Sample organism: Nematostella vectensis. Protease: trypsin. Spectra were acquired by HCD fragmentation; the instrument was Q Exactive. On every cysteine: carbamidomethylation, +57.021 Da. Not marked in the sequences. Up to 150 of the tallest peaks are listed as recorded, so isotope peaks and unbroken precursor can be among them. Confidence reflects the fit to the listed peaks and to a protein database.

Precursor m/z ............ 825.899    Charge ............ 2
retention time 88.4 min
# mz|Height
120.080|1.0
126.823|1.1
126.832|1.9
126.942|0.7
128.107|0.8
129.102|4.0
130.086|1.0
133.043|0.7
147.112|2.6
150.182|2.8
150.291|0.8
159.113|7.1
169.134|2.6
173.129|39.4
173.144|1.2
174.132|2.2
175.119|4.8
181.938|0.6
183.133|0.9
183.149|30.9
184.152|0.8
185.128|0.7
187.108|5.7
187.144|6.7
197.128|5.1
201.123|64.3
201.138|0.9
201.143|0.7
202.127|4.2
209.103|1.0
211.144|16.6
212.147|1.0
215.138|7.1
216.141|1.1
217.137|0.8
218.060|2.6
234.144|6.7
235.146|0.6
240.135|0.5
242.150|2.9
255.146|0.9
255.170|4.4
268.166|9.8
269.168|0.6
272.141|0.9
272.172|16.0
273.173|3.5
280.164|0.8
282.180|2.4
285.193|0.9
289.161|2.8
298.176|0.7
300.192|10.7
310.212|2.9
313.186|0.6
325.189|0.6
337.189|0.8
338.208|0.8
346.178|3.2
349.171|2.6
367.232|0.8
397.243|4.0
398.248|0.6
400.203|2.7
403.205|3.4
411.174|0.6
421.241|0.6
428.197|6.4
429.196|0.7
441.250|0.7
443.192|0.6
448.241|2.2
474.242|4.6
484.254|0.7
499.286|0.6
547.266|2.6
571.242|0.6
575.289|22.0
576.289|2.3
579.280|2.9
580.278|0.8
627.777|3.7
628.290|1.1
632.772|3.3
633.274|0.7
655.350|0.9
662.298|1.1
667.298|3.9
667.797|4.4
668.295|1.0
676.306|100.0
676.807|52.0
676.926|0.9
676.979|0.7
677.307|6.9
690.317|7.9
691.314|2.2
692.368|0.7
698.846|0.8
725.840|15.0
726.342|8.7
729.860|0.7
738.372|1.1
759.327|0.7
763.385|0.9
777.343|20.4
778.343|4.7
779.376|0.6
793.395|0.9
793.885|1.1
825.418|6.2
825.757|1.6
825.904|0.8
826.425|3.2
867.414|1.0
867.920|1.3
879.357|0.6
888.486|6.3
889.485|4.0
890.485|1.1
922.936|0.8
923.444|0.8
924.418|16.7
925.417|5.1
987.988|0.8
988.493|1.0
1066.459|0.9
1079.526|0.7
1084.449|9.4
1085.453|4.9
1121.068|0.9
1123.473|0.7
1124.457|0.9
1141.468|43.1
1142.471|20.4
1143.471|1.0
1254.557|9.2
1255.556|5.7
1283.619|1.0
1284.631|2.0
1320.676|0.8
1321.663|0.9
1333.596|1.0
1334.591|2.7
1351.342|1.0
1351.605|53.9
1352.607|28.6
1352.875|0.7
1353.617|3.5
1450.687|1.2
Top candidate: SIVPLGCFSDTANNR, high, 99%
Modifications: only the fixed ones; Molecular formula: C69H111N21O24S; Calculated monoisotopic mass: 1649.7832 Da; Backbone bonds with an ion: 13 of 14; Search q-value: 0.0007; Protein match: Uncharacterized protein (NEMVEDRAFT_v1g208719, A7S971); Residues: 19-33; Organism: Nematostella vectensis; Precursor neutral mass: 1649.783 Da; Specificity: one end was not made by the enzyme; Order taken from the database: S1-I2
Fragment ions: 175.119: y1 | 289.161: y2 | 403.205: y3 | 474.242: y4 | 575.289: y5 | 690.317: y6 | 777.343: y7 | 924.418: y8 | 1084.449: y9 | 1141.468: y10 | 571.242: y10²⁺ | 1254.557: y11 | 627.777: y11²⁺ | 1351.605: y12 | 676.306: y12²⁺ | 725.840: y13²⁺ | 201.123: b2 | 300.192: b3 | 397.243: b4 | 1333.596: y12-H2O | 1334.591: y12-NH3 | 667.298: y12-H2O²⁺ | 667.797: y12-NH3²⁺ | 282.180: b3-H2O | 173.129: a2 | 825.904: precursor²⁺ | 169.134: internal VP-CO | 183.149: internal PL-CO | 197.128: internal VP | 211.144: internal PL | 218.060: internal GC | 268.166: internal PLG | 310.212: internal IVP | 367.232: internal VPLG | 428.197: internal PLGC | 662.298: internal PLGCFS | 120.080: imm F | 133.043: imm C(cam) | 174.132: a2+i | 184.152: internal PL-CO+i | 202.127: b2+i | 212.147: internal PL+i | 269.168: internal PLG+i | 398.248: b4+i | 429.196: internal PLGC+i | 576.289: y5+i | 668.295: y12-NH3²⁺+i | 676.807: y12²⁺+i | 677.307: y12²⁺+2i | 691.314: y6+i | 726.342: y13²⁺+i | 778.343: y7+i | 925.417: y8+i | 1085.453: y9+i | 1142.471: y10+i | 1143.471: y10+2i | 1255.556: y11+i | 1352.607: y12+i | 1353.617: y12+2i